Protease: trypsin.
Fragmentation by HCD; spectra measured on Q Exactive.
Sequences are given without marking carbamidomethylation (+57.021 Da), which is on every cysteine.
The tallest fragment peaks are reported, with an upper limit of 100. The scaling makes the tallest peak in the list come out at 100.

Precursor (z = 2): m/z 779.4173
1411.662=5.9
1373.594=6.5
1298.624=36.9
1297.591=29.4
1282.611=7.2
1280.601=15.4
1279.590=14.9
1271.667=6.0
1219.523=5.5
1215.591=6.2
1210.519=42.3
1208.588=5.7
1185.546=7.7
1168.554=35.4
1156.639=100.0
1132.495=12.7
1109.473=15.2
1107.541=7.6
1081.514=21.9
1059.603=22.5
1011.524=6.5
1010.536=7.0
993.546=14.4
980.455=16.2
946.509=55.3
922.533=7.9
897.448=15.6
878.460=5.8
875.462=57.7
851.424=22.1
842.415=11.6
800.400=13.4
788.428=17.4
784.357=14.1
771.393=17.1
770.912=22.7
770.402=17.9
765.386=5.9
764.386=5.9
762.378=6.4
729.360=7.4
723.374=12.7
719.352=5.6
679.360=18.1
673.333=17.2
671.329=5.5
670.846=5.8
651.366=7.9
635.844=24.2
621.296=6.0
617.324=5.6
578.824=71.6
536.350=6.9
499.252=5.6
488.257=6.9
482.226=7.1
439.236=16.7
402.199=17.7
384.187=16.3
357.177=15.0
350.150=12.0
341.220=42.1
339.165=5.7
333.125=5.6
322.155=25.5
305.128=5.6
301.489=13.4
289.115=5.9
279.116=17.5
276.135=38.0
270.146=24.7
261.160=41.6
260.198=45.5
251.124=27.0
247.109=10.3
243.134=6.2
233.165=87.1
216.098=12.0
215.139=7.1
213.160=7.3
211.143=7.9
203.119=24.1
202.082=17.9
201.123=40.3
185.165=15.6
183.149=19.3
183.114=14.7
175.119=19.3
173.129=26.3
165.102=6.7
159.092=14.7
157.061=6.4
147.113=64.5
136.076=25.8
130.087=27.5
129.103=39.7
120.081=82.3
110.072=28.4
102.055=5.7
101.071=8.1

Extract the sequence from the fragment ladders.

The uncharged mass of the precursor at m/z 779.4173 (2+) is 1556.820 Da.

Here is the y series, read from the C-terminus and starting from water plus a proton (19.018):
y1 147.113: +128.095 = K
y2 260.198: +113.085 = L/I
y4 536.350: +276.152 = a gap (could be L/I + Y, in either order)
y5 651.366: +115.016 = D
y6 788.428: +137.062 = H
y7 875.462: +87.034 = S
y8 946.509: +71.047 = A
y10 1156.639: +210.130 = a gap (could be L/I + P, in either order)
The whole peptide (MH+) lies 401.19 above the last y ion, matching an unresolved gap

b series from the N-terminal end, starting value H+ (1.007):
b2 201.123: +200.116 = a gap (could be L/I + S, or T + V, in either order)
b4 402.199: +201.076 = a gap (could be N + S, in either order)
b5 499.252: +97.053 = P
b ion 770.402: +271.150 = an unresolved gap
b ion 1185.546: +415.144 = an unresolved gap
b ion 1298.624: +113.078 = L/I
Delta mass, final b ion to full peptide (MH+ minus water): 241.19 = a gap (could be K + L/I, in either order)

Across the two ladders, b 499.252 to the complement of y 946.509: 113.07 = L/I
Across the two ladders, b 1185.546 to the complement of y 536.350: 163.06 = Y

So far the sequence reads (200.116 Da)(201.076 Da)PLASHDYLLK, with masses in place of the unread parts. Mass does not tell L from I, so L stands for either.

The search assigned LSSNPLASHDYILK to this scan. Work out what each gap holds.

- LS: calculated 200.116, observed 200.116
- SN: calculated 201.075, observed 201.076
Calculated mass 1556.820 Da; observed 1556.820 Da.

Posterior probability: 0.99
Assigned peaks: immonium H at 110.072; y1-H2O at 129.103; y1-NH3 at 130.087; immonium Y at 136.076; y1 at 147.113; a2 at 173.129; b2-H2O at 183.114; PL-CO internal at 183.149; b2 at 201.123; SN internal at 202.082; PL internal at 211.143; y2 at 260.198; b3-H2O at 270.146; SSN internal at 289.115; b4-H2O at 384.187; b4 at 402.199; b5-NH3 at 482.226; b5 at 499.252; y4 at 536.350; y10(2+) at 578.824; PLASHD internal at 621.296; y11(2+) at 635.844; y5 at 651.366; y12-NH3(2+) at 670.846; y12(2+) at 679.360; b8 at 770.402; precursor-NH3(2+) at 770.912; y6 at 788.428; y7 at 875.462; y8 at 946.509; y10 at 1156.639; b11 at 1185.546; b12 at 1298.624